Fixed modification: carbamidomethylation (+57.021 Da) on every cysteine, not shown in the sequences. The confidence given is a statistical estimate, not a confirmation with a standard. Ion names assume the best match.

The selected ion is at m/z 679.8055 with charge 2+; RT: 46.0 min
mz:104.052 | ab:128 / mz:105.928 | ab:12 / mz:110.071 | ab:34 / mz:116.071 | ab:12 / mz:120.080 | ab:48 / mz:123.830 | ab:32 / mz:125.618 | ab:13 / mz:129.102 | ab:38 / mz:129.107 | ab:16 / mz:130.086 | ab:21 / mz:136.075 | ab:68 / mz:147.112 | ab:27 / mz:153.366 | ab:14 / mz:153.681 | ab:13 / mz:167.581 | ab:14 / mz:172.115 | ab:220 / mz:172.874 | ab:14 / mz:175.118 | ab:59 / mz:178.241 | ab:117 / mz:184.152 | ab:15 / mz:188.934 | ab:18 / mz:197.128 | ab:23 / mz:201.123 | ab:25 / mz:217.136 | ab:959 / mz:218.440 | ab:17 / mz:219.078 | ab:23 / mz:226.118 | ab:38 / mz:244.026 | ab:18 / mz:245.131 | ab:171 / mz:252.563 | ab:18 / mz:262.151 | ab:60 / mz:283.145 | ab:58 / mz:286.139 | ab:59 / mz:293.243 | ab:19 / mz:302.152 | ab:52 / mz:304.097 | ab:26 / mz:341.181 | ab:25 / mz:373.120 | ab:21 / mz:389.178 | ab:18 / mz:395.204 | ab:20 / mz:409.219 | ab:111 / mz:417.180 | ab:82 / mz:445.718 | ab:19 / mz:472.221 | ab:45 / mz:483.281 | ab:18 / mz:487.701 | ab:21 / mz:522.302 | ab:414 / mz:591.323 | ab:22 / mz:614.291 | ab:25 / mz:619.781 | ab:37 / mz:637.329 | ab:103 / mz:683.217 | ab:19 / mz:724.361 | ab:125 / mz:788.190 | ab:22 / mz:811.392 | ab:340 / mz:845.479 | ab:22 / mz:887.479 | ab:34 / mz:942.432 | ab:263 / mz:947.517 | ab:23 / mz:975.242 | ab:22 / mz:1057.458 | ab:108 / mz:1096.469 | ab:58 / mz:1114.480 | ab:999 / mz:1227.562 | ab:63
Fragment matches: {"y10": 1114.480, "a2": 217.136, "y4": 522.302, "y7": 811.392, "y8": 942.432, "b2": 245.131, "M immonium": 104.052, "y6": 724.361, "y3": 409.219, "y9": 1057.458, "y5": 637.329, "b4": 417.180, "y11": 1227.562, "y2": 262.151, "y1": 175.118, "internal IGD": 286.139, "y10-H2O": 1096.469, "b3": 302.152, "F immonium": 120.080, "internal GDM": 304.097, "y11(2+)": 614.291, "internal MS": 219.078}
Putative peptide: MIGDMSSDIFSR
Certainty: firm
Could also be: none found
Modified residues: none
Chemical formula: C56H91N15O20S2
Cleavages seen: 11 of 11
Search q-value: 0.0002
Protein match: Phosphoserine aminotransferase (serC, A0A2D3L5L3)
Protein positions: 163-174
Order taken from the database: none

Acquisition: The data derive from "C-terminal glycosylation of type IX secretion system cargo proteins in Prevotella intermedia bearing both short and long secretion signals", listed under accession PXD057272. The sample comes from Prevotella intermedia ATCC 25611 = DSM 20706. Recorded for this sample: strain: ATCC 25611; medium: brain-heart infusion and tryptic soy broth with hemin, vitamin K and cysteine; time: 24 h growth. enzyme=trypsin. Mass spectrometer Orbitrap Fusion Lumos, fragmentation HCD.